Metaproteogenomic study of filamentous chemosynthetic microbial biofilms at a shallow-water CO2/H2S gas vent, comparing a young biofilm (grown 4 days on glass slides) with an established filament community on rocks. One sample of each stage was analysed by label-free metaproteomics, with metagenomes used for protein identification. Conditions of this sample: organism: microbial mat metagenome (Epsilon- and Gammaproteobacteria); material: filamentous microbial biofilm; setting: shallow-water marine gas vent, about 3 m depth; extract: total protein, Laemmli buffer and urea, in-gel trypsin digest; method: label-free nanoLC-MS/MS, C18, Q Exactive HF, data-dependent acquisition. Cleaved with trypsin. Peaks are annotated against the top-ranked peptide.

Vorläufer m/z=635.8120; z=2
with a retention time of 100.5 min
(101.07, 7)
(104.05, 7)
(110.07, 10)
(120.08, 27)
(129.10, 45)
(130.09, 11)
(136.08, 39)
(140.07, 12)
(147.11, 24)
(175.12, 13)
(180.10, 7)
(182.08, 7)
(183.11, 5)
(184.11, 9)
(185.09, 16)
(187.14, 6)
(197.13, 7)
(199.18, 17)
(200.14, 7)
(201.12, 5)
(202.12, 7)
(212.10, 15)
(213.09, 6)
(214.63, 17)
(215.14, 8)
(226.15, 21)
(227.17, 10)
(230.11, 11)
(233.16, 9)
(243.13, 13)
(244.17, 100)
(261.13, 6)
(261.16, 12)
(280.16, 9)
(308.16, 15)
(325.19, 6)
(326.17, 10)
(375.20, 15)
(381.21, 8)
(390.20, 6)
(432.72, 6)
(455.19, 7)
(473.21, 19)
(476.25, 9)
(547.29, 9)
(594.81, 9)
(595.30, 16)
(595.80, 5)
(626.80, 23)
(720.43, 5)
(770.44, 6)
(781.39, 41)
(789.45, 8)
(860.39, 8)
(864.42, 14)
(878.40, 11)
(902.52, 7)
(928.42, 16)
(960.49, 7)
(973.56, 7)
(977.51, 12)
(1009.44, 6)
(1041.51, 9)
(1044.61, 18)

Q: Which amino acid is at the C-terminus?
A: The residue is lysine (K).

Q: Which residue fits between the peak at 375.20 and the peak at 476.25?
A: The distance between the peaks is 101.05, which fits the residue mass of threonine (T), 101.05.

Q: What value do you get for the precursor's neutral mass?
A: Neutral mass = 2 × (m/z − 1.00728) = 1269.609 Da.

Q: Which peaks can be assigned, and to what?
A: 147.11: y_1 +K | 244.17: y_2 +P | 375.20: y_3 +M | 476.25: y_4 +T | 547.29: y_5 +A | 781.39: y_7 +FS | 928.42: y_8 +M(ox) | 1041.51: y_9 +L | 230.11: b_2 +QT | 129.10: y_1-H2O | 130.09: y_1-NH3 | 226.15: y_2-H2O | 864.42: y_8-CH4SO | 977.51: y_9-CH4SO | 212.10: b_2-H2O | 213.09: b_2-NH3 | 325.19: b_3-H2O | 326.17: b_3-NH3 | 473.21: b_4-NH3 | 878.40: b_8-H2O | 1009.44: b_9-H2O | 101.07: a_1 | 202.12: a_2 | 626.80: precursor-H2O++ | 187.14: int. TL-CO | 197.13: int. TL-H2O | 215.14: int. TL | 261.13: int. LM(ox) | 104.05: imm M | 120.08: imm F

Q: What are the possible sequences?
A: QTLM(ox)FSATMPK 99%

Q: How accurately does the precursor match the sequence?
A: The calculated value is m/z 635.8121, and the resulting error is -0.2 ppm.

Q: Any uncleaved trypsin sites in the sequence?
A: Count: 0.

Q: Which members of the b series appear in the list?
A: b2.